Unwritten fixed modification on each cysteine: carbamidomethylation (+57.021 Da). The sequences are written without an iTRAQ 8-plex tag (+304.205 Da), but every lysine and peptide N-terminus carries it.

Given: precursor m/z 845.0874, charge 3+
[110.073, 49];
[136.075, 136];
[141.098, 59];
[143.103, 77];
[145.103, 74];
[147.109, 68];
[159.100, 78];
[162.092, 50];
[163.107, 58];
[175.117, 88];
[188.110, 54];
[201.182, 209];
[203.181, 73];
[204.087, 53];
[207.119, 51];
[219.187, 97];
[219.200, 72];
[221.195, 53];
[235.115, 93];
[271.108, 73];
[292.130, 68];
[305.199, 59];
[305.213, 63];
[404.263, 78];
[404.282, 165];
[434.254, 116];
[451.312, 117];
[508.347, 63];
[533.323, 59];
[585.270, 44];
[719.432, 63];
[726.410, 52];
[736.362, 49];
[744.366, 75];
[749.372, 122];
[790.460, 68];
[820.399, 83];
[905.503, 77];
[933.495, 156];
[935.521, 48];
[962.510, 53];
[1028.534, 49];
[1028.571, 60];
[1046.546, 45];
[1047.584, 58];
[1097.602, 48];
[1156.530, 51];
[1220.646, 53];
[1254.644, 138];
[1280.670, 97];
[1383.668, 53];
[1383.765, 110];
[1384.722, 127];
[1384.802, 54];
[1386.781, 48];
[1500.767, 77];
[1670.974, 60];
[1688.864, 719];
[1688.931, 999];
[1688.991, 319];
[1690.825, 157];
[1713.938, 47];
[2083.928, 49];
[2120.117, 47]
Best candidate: VVSEADGYQPHLIAPEQGYR [secure, 99%]
Precursor error: -20.2 ppm
Bonds covered: 11 of 19
Stretches of unproven order: V2-E4, Y8-Q9, P10-H11, P15-Y19
Peak assignments: 110.073 (H immonium), 136.075 (Y immonium), 175.117 (y1), 305.213 (cleaved tag), 404.282 (b1), 719.432 (b4), 744.366 (b11++), 749.372 (y6), 790.460 (b5), 820.399 (y7), 905.503 (b6), 933.495 (y8), 962.510 (b7), 1028.534 (y9-H2O), 1046.546 (y9), 1280.670 (y11), 1713.938 (b13)

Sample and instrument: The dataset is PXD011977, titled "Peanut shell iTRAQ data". Species sampled: Arachis hypogaea. The sample: run type: fraction series; material: shell; extract: high-pH reversed-phase peptide fraction; itraq channels: mixed treatment conditions. The protease here was trypsin. The spectra were recorded on TripleTOF 5600.